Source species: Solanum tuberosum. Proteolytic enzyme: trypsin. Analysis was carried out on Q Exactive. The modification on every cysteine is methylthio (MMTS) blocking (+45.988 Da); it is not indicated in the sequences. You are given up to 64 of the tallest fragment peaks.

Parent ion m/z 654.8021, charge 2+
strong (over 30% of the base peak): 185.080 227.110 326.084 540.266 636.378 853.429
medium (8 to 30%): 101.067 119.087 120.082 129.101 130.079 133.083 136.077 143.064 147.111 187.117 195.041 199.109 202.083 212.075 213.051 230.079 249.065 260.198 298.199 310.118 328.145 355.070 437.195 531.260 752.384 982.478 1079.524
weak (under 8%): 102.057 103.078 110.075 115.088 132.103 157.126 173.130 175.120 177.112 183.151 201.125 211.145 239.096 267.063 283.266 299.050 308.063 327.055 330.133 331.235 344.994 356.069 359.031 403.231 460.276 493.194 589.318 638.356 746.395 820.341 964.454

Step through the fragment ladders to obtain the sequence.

Neutral precursor mass: 1307.590 Da, from m/z 654.8021 at charge 2+.

y ions: C-terminus first, starting mass water plus a proton (19.018):
y1 147.111: +128.093 = K
y2 260.198: +113.087 = L/I
y3 331.235: +71.037 = A
y4 460.276: +129.041 = E
y5 589.318: +129.042 = E
y6 752.384: +163.066 = Y
y7 853.429: +101.045 = T
y8 982.478: +129.049 = E
y9 1079.524: +97.046 = P
Beyond the last y ion, up to the whole peptide (MH+): 229.07 = a gap (could be D + N, in either order)

These singly charged ions give only part of the sequence: [229.07 Da]PETYEEALK. Any L could be I.

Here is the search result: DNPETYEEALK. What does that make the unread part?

229.07 = DN (calculated 229.070)
The peptide's calculated mass is 1307.588 Da.

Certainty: firm, 99%
What each peak is: 147.111 = y1 +K, 260.198 = y2 +L, 331.235 = y3 +A, 460.276 = y4 +E, 589.318 = y5 +E, 752.384 = y6 +Y, 853.429 = y7 +T, 982.478 = y8 +E, 1079.524 = y9 +P, 540.266 = y9²⁺, 230.079 = b2 +DN, 129.101 = y1-H2O, 964.454 = y8-H2O, 531.260 = y9-H2O²⁺, 213.051 = b2-NH3, 202.083 = a2, 493.194 = YEEA internal, 136.077 = imm Y